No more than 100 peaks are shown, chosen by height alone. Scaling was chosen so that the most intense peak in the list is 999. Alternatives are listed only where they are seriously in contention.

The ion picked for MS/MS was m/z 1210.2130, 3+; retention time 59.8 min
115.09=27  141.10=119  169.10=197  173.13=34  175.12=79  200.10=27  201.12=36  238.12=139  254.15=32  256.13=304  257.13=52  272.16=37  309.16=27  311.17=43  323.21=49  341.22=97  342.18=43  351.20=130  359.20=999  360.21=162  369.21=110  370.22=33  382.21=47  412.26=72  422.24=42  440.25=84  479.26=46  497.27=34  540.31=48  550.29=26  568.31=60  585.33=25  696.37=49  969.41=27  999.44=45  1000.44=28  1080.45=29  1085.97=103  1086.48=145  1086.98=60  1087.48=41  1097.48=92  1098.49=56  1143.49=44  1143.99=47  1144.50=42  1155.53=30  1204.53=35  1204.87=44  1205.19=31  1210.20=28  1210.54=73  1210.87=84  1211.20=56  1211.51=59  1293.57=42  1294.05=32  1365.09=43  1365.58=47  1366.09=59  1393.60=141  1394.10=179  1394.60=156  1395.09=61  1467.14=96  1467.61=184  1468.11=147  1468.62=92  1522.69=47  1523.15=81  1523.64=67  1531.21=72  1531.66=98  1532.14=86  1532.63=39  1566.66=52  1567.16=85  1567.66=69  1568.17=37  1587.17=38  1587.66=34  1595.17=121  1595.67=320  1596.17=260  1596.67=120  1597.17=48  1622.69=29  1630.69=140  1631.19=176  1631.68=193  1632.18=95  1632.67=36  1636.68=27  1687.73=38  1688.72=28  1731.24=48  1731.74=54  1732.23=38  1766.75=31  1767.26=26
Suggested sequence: PASLAGAQFGGSGLEDRPSSGSWGSGDQSSSSFDPSR
Assignment confidence: 99%
Modifications: none
Error: +2.0 ppm
Intensity explained: 76%
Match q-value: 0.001
Protein match: Transcription factor E2-alpha (TCF3, P15923)
Residues: 37-73
Ion assignments:
y1 175.12
y3 359.20
y9 969.41
y10 1097.48
y21(2+) 1085.97
y22(2+) 1143.49
y27(2+) 1365.09
y28(2+) 1393.60
y29(2+) 1467.14
y31(2+) 1566.66
y32(2+) 1595.17
y33(2+) 1630.69
b2 169.10
b3 256.13
b4 369.21
b5 440.25
b6 497.27
b7 568.31
b8 696.37
y3-NH3 342.18
y10-NH3 1080.45
b3-H2O 238.12
b4-H2O 351.20
b5-H2O 422.24
b6-H2O 479.26
b7-H2O 550.29
a2 141.10
a5 412.26
a7 540.31
prec-NH3(3+) 1204.53
prec(3+) 1210.20
int(SL-CO) 173.13
int(AQ) 200.10
int(SL) 201.12
int(ASL-H2O) 254.15
int(ASL) 272.16
b3+i 257.13
y3+i 360.21
b4+i 370.22
y21(2+)+i 1086.48
y21(2+)+2i 1086.98
y21(2+)+3i 1087.48
y10+i 1098.49
y22(2+)+i 1143.99
prec-NH3(3+)+i 1204.87
prec-NH3(3+)+2i 1205.19
prec(3+)+i 1210.54
prec(3+)+2i 1210.87
prec(3+)+3i 1211.20
y27(2+)+i 1365.58
y27(2+)+2i 1366.09
y28(2+)+i 1394.10
y28(2+)+2i 1394.60
y28(2+)+3i 1395.09
y31(2+)+i 1567.16
y31(2+)+2i 1567.66
y31(2+)+3i 1568.17
y32(2+)+i 1595.67
y32(2+)+2i 1596.17
y32(2+)+3i 1596.67
y33(2+)+i 1631.19
y33(2+)+2i 1631.68
y33(2+)+3i 1632.18

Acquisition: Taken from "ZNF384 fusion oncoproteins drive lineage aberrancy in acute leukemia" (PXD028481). Sample organism: Homo sapiens. Digested with trypsin. Run on Q Exactive, fragmented with HCD.